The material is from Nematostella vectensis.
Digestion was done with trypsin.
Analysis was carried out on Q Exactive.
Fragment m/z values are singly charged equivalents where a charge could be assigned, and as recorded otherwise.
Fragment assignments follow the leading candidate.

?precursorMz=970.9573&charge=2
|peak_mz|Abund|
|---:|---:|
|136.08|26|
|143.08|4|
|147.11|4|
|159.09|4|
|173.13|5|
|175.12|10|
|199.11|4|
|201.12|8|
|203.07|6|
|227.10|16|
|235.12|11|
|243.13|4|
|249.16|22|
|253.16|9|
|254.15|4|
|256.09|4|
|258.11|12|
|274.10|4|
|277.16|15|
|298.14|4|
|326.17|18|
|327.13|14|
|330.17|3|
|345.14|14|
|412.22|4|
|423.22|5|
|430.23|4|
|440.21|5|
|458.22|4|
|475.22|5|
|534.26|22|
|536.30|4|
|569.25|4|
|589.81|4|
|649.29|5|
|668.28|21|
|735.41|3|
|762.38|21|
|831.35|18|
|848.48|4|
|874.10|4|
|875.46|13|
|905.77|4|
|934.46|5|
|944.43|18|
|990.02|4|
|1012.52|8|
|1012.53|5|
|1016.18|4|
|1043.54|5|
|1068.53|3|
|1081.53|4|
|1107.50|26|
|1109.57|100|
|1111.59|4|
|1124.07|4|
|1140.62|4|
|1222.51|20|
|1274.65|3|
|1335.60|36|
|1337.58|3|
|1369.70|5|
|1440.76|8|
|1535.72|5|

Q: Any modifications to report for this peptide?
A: Yes, it bears carbamidomethylation on C13.

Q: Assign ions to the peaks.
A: 136.08 Y immonium | 175.12 y1 | 249.16 a2 | 277.16 b2 | 330.17 int. LES | 475.22 b4-H2O | 668.28 y5 | 831.35 y6 | 944.43 y7 | 1107.50 y8 | 1222.51 y9 | 1335.60 y10 | 1535.72 y12

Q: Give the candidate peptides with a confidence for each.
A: YLESLLDYLYGFC[+57.0215]ER
Certainty: 99%

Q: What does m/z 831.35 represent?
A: The signal at m/z 831.35 is annotated y6: the last 6 residues (YGFCER), charge 1+.